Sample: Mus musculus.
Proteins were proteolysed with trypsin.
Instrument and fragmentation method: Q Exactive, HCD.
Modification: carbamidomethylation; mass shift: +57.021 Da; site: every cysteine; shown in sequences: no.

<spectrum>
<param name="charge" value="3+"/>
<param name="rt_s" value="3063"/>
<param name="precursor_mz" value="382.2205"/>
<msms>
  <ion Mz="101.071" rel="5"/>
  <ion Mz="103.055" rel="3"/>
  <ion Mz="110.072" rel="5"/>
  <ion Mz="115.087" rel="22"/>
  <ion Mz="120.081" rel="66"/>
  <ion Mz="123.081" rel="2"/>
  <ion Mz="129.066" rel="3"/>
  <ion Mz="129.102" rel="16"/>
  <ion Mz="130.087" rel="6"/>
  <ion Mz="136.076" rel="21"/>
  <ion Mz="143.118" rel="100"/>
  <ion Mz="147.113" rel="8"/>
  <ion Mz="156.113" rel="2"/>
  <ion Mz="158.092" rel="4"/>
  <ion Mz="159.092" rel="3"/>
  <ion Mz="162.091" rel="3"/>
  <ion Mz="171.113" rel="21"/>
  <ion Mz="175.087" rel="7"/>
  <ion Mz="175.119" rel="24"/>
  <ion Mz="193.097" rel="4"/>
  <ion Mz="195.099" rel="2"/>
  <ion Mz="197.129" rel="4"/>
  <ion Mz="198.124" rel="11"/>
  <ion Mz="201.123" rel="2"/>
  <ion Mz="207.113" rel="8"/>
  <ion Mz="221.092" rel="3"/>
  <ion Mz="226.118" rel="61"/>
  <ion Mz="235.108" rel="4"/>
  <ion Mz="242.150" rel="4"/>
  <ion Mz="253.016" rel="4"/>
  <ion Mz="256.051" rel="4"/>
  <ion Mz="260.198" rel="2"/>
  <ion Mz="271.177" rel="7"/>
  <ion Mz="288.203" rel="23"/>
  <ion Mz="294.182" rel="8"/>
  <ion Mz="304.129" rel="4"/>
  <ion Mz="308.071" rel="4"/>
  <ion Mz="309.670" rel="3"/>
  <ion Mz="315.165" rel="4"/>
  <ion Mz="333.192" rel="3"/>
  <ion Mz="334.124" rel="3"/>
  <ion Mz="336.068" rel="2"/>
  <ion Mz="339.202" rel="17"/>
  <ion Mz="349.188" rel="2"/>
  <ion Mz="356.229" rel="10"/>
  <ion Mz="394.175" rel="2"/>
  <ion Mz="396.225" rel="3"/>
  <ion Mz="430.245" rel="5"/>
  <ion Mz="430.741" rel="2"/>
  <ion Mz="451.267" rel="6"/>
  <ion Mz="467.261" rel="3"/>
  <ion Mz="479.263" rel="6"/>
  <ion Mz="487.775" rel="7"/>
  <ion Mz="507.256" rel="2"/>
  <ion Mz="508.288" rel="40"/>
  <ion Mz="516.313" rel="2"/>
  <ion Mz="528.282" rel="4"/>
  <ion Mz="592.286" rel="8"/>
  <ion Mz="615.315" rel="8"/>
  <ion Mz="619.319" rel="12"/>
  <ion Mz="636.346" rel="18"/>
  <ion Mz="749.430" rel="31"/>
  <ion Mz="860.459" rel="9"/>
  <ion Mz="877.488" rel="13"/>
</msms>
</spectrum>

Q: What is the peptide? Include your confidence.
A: AVPQLQGYLR
Reliability: 0.99

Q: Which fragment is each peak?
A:
y1 175.119
y2 288.203
y3 451.267
y4 508.288
y5 636.346
y6 749.430
y7 877.488
y8++ 487.775
b2 171.113
b4 396.225
y1-NH3 158.092
y2-NH3 271.177
y5-NH3 619.319
y7-NH3 860.459
y8-NH3++ 479.263
a2 143.118
GY-CO internal 193.097
VP internal 197.129
PQ-CO internal 198.124
GY internal 221.092
PQ internal 226.118
QL internal 242.150
PQL internal 339.202
PQLQ internal 467.261
immonium Q 101.071
immonium Y 136.076

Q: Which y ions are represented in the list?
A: y1, y2, y3, y4, y5, y6, y7 and y8.

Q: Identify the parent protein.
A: Large ribosomal subunit protein eL6 (Rpl6, P47911), residues 271 to 280.